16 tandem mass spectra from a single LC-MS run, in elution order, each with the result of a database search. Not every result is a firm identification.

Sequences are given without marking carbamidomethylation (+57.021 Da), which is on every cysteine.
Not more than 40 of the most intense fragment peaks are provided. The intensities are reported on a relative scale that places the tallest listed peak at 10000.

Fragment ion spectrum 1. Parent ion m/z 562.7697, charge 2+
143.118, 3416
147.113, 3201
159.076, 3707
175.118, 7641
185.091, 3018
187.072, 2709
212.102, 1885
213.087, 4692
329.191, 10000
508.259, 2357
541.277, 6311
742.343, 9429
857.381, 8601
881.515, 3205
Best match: VAPDGGSPDGPR, 90%
PTMs: none
Fragment assignments: a2 = 143.118, y1 = 175.118, internal SP = 185.091, internal PD = 213.087, y3 = 329.191, y5 = 541.277, y8 = 742.343, y9 = 857.381

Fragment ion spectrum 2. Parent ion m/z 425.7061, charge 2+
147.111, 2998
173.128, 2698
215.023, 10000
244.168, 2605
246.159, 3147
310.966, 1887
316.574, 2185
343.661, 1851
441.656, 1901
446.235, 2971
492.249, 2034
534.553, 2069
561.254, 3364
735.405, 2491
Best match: AAFDAEAR, 90%
PTMs: none
Fragment assignments: y2 = 246.159, y4 = 446.235, y5 = 561.254

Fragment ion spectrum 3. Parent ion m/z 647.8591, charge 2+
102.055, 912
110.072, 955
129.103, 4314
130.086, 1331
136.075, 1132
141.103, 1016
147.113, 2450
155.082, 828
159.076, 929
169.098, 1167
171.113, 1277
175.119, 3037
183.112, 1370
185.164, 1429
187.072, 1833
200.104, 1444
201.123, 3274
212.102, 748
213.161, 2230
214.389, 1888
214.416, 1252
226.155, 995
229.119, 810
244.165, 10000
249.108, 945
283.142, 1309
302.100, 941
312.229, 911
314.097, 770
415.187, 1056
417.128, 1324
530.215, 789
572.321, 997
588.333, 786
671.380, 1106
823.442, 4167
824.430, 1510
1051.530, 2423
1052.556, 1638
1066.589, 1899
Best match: EVPANLVGRDPK, 90%
PTMs: none
Fragment assignments: a1 = 102.055, y1-H2O = 129.103, y1-NH3 = 130.086, y1 = 147.113, a2 = 201.123, y2-H2O = 226.155, b2 = 229.119, y2 = 244.165, internal PAN = 283.142, y5 = 572.321, y6 = 671.380, y10 = 1066.589

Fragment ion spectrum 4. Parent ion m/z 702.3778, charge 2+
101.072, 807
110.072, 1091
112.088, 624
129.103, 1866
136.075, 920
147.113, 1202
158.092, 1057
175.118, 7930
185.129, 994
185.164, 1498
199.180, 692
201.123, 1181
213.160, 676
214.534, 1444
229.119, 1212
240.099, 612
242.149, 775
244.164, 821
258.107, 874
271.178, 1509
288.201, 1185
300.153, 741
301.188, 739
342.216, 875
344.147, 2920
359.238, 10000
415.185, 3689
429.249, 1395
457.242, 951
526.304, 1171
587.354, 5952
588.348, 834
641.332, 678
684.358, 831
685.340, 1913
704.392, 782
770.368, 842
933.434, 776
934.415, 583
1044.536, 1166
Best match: AGKTVESGSLDALR, 90%
PTMs: none
Fragment assignments: a2 = 101.072, immonium R-NH3 = 112.088, y1-NH3 = 158.092, y1 = 175.118, internal AL = 185.129, internal TV = 201.123, internal VE = 229.119, y2-NH3 = 271.178, y2 = 288.201, internal LDA = 300.153, y3-NH3 = 342.216, y3 = 359.238, y4-NH3 = 457.242, y5 = 587.354

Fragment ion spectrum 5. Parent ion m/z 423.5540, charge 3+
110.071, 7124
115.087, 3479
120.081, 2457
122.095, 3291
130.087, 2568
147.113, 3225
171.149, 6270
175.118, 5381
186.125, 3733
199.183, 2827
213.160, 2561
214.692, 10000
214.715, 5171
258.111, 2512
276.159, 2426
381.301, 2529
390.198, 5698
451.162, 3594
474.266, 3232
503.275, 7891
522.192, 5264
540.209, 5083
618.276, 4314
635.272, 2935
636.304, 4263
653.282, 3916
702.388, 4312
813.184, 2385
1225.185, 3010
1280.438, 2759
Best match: EDHSAILLNEK, 99%
PTMs: none
Fragment assignments: immonium H = 110.071, y1-NH3 = 130.087, y1 = 147.113, y2 = 276.159, y3 = 390.198, b4-H2O = 451.162, y4 = 503.275, b5-H2O = 522.192, b5 = 540.209, b6-H2O = 635.272, b6 = 653.282

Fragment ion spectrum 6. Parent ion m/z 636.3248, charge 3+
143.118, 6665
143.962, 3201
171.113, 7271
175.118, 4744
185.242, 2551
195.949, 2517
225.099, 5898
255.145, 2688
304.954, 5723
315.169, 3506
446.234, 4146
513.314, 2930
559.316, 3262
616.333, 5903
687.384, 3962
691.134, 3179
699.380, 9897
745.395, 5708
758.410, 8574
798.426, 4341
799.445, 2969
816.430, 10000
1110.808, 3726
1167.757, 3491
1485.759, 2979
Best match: SHPLQGEQTLAEGIAAER, 90%
PTMs: none
Fragment assignments: y1 = 175.118, b2 = 225.099, y4 = 446.234, y5 = 559.316, y6 = 616.333, y7 = 745.395, y8-H2O = 798.426, y8 = 816.430

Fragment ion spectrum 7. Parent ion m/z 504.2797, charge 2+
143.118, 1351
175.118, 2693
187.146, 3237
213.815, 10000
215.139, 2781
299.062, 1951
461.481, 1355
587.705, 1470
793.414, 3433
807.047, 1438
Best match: TLAVETFAR, 90%
PTMs: none
Fragment assignments: y1 = 175.118, a2 = 187.146, b2 = 215.139, y7 = 793.414

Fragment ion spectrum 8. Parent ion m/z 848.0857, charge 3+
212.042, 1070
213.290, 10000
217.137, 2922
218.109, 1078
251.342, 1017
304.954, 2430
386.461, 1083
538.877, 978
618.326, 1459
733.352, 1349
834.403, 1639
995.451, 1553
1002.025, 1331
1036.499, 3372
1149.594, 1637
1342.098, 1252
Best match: LHAVLDDCAPSTILTTTDSAEGVR, 90%
PTMs: only the fixed ones
Fragment assignments: y6 = 618.326, y7 = 733.352, y8 = 834.403, y10 = 1036.499, y11 = 1149.594

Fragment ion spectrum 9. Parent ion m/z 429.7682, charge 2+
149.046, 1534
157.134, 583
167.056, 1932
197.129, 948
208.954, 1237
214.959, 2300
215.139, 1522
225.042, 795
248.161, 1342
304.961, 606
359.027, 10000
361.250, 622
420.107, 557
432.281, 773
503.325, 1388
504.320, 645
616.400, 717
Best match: ELLAALTK, 99%
PTMs: none
Fragment assignments: a2 = 215.139, y2 = 248.161, y3 = 361.250, y4 = 432.281, y5 = 503.325, y6 = 616.400

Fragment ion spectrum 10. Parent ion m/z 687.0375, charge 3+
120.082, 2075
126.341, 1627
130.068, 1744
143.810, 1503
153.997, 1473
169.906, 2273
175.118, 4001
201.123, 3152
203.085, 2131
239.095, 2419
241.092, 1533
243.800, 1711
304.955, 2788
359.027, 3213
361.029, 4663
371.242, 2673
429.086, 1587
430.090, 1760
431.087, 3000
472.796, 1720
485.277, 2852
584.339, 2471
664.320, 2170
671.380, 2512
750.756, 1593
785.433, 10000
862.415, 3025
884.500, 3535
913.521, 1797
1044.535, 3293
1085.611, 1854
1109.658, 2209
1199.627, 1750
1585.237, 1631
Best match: KMAADFPTISLVNSVNPVR, 90%
PTMs: none
Fragment assignments: immonium F = 120.082, y1 = 175.118, internal IS = 201.123, internal MA = 203.085, y3 = 371.242, y4 = 485.277, b6 = 664.320, y6 = 671.380, y7 = 785.433, b8 = 862.415, y8 = 884.500, b10-H2O = 1044.535

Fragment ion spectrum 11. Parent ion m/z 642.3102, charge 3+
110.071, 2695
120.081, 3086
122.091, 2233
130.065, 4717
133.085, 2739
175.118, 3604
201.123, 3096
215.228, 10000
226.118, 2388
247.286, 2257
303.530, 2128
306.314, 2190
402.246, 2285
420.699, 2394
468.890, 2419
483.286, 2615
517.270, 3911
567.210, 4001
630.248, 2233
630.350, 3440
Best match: HADDQWSVDQLIDINR, 90%
PTMs: none
Fragment assignments: immonium H = 110.071, y1 = 175.118, y3 = 402.246, y4 = 517.270, b5 = 567.210, y5 = 630.350

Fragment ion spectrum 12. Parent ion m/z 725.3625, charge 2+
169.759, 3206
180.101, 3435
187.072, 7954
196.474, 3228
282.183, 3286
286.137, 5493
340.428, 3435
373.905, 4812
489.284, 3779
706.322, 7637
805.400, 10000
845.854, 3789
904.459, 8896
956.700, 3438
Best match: DAVLM(+15.99)VVGCLGSGR, 90%
PTMs: oxidation on M5
Fragment assignments: b2 = 187.072, b3 = 286.137, y5 = 489.284, y7 = 706.322, y8 = 805.400, y9 = 904.459

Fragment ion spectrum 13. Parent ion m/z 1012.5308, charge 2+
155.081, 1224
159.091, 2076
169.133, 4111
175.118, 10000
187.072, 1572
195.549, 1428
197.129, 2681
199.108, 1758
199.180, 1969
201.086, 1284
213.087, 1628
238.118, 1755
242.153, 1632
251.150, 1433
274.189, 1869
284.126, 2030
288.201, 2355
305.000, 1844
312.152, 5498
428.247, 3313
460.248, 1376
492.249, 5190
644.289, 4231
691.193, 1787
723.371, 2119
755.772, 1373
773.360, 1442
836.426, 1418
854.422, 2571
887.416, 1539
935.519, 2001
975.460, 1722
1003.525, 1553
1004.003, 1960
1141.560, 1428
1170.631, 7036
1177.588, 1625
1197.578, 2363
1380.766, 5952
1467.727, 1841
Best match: ETAGERPIPSWLQVVGER, 60%
Fragment assignments: immonium W = 159.091, y1 = 175.118, internal GE = 187.072, b2-H2O = 213.087, b3-H2O = 284.126, y4 = 460.248, b6 = 644.289, b8-H2O = 836.426, b8 = 854.422, precursor-H2O++ = 1003.525, precursor-NH3++ = 1004.003, y10 = 1170.631, y12 = 1380.766

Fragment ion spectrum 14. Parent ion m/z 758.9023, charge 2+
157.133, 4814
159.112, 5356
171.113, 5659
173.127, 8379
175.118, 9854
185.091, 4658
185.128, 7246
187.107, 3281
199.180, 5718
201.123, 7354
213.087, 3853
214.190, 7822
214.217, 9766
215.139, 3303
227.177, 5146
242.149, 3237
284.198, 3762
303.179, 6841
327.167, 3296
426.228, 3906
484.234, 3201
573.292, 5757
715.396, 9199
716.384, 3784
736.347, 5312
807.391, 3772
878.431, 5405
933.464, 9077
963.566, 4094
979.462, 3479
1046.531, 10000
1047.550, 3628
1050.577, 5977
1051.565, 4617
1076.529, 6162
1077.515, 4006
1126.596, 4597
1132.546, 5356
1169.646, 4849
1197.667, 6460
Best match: SLGNVLSMPAMLQR, 90%
PTMs: none
Fragment assignments: a2 = 173.127, y1 = 175.118, b2 = 201.123, y2 = 303.179, y6 = 715.396, y8 = 933.464, y9 = 1046.531

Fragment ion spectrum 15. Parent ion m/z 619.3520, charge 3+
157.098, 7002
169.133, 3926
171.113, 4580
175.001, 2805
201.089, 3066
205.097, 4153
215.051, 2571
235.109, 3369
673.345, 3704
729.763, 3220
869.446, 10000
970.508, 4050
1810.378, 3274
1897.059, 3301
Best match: LGIAYAAILTPVFDVHR, 90%
PTMs: none
Fragment assignments: b2 = 171.113, y5 = 673.345, y7 = 869.446, y8 = 970.508

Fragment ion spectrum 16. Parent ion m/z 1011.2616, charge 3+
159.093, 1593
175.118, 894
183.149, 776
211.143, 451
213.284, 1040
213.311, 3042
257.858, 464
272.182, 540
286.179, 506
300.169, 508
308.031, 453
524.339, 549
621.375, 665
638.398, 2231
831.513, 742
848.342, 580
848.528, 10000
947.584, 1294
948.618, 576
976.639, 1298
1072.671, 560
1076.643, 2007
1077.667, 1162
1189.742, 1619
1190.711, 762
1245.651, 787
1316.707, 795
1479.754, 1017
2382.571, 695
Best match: KIPLTLVHAVSPEVATWLEVPLPPGVLR, 60%
Fragment assignments: immonium W = 159.093, y1 = 175.118, internal IP-CO = 183.149, internal IP = 211.143, internal WL = 300.169, internal PLTLV = 524.339, y6-NH3 = 621.375, y6 = 638.398, y8-NH3 = 831.513, y8 = 848.528, b10 = 1072.671, y10 = 1076.643, y11 = 1189.742

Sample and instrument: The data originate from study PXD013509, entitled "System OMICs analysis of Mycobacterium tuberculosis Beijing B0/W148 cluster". Source organism: Mycobacterium tuberculosis. Peptides were produced with trypsin as the protease. Source instrument: Q Exactive.